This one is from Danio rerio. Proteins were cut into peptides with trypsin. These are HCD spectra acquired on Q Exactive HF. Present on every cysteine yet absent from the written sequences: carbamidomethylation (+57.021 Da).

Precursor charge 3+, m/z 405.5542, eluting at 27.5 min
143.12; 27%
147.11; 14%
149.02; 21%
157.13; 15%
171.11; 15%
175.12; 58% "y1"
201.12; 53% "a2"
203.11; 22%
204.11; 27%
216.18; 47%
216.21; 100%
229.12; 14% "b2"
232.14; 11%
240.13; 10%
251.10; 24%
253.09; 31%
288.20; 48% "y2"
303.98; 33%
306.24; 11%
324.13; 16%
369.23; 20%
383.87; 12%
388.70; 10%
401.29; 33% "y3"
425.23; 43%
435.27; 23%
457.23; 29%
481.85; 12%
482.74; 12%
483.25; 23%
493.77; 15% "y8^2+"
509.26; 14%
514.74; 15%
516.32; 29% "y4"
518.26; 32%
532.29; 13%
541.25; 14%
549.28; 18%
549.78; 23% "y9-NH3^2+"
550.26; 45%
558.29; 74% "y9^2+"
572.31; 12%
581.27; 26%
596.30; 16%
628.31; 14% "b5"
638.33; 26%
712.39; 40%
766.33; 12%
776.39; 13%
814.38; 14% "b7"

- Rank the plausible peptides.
  VERENADIIR [very high]